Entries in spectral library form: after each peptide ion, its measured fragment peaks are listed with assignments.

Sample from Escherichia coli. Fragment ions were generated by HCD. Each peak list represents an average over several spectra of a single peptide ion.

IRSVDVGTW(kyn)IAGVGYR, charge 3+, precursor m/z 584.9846
110.071 8
120.081 38
129.102 7
130.086 6
136.076 10 immonium Y
146.060 14
147.112 7
159.077 5 int. GT
171.113 8
174.055 13
175.119 12 y1
189.123 11
191.082 20
203.119 6
303.440 25
318.181 6
331.139 6
378.178 6 y3-NH3
395.203 13 y3
414.242 9
414.737 8 b8 2+
490.735 11
500.764 18 b9-H2O 2+
551.293 61 y5
567.302 5
571.320 24 b5
575.786 10
622.330 100 y6
670.391 20 b6
727.411 19 b7
735.413 28 y7
743.400 5
784.439 5
810.446 8 b8-H2O
828.459 14 b8
835.446 6
845.488 21
887.430 6
925.495 6 y8
1018.531 25 b9
Match probability: 0.99

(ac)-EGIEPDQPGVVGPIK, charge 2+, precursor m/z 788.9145
101.072 6 immonium Q
102.055 7 immonium E
110.072 10
120.081 8
129.102 18 y1-H2O
130.087 6 y1-NH3
136.076 19
147.113 14 y1
171.113 7 int. GI
175.119 18
193.061 10
211.072 26 b2-H2O
213.087 8 int. PD
229.082 48 b2
230.114 6
278.150 14
306.146 6
314.171 41 a3
324.154 12 b3-H2O
341.145 28 int. PDQ
342.167 37 b3
414.271 27 y4
471.208 11 b4
513.341 20 y5
553.814 24 y11 2+
674.359 6
693.355 8
766.484 54 y8
779.898 12
780.403 14 p-NH3 2+
877.520 8 y9-NH3
894.545 8 y9
902.468 10
903.470 12
1008.541 9
1009.563 12 y10
1015.551 6
1106.620 100 y11
1235.673 11 y12
1236.661 7 y12 isotope
Match probability: 0.99

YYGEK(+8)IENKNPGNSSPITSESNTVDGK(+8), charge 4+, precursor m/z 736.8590
90.095 25
91.055 7
102.055 11 immonium E
110.072 13
136.076 100 immonium Y
137.117 37 y1-H2O
155.082 7 int. PG
155.127 7 y1
161.092 6 int. TS-CO
171.077 9 int. TS-H2O
173.128 6
183.149 21 int. PI-CO
189.087 12 int. TS
199.071 6
211.144 7 int. PI
212.148 33 y2
285.119 6 int. SNT-H2O
299.139 65 a2
303.130 7 int. SNT
312.191 6 int. PIT
327.134 16 b2
327.175 33 y3
338.146 6
356.156 8 a3
384.155 8 b3
426.243 15 y4
513.198 6 b4
527.291 12 y5
641.335 10 y6
670.335 7
710.354 6 y7-H2O
728.366 37 y7
748.377 9
824.883 6
833.396 11
842.402 8
857.409 12 y8
877.418 6
944.441 21 y9
1045.490 22 y10
Match probability: 0.99